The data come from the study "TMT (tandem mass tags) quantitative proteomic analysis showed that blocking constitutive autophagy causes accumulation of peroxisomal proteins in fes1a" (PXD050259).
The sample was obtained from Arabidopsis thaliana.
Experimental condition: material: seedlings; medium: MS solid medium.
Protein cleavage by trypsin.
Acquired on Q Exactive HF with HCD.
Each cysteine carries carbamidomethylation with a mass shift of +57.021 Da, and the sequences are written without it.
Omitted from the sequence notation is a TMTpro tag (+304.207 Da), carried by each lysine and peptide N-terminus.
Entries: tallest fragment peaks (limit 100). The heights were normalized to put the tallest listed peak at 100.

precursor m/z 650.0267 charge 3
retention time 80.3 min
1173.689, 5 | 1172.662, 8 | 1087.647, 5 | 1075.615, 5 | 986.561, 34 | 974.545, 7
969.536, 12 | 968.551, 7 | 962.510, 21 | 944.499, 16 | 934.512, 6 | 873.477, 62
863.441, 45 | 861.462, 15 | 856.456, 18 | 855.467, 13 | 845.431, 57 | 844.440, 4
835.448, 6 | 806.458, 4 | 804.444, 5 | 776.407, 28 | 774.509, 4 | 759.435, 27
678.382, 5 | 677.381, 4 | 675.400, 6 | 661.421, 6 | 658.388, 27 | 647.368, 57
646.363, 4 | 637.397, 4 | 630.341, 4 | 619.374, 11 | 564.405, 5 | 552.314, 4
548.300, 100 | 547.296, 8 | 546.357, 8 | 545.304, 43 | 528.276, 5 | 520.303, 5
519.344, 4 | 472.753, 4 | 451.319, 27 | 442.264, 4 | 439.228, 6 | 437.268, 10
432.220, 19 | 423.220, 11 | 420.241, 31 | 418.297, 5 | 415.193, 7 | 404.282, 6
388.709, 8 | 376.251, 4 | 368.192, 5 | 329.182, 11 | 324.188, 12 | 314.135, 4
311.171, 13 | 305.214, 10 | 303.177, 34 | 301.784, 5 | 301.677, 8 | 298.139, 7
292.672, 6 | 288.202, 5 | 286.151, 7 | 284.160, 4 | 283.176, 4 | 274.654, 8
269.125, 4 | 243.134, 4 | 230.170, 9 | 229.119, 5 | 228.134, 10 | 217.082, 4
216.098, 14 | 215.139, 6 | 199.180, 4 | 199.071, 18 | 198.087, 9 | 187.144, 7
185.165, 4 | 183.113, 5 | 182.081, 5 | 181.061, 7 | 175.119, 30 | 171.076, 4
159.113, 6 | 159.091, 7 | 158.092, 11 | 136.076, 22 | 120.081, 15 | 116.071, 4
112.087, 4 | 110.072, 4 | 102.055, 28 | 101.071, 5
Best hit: DQVESVINTIIEGAR [firm, 99%]
Modified residues: only the fixed ones; Elemental formula: C77[13C]7H143N21[15N]2O29; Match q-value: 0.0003; Observed mass: 1947.058 Da
Peak annotations:
y(1): 175.119
y(3): 303.177
y(4): 432.220
y(5): 545.304
y(6): 658.388
y(7): 759.435
y(8): 873.477
y(9): 986.561
y(11): 1172.662
b(1): 420.241
b(2): 548.300
b(3): 647.368
b(4): 776.407
b(5): 863.441
b(6): 962.510
y(1)-NH3: 158.092
y(3)-NH3: 286.151
y(4)-NH3: 415.193
y(5)-NH3: 528.276
y(8)-H2O: 855.467
y(8)-NH3: 856.456
y(9)-H2O: 968.551
y(9)-NH3: 969.536
b(3)-NH3: 630.341
b(5)-H2O: 845.431
b(6)-H2O: 944.499
a(2): 520.303
a(3): 619.374
a(5): 835.448
a(6): 934.512
internal TI-CO: 187.144
internal NT-H2O: 198.087
internal ES-H2O: 199.071
internal TI: 215.139
internal NT: 216.098
internal ES: 217.082
internal QV: 228.134
internal VE: 229.119
internal IE: 243.134
internal INT-H2O: 311.171
internal INT: 329.182
internal INTI: 442.264
immonium Q: 101.071
immonium E: 102.055
immonium R-NH3: 112.087
whole tag: 305.214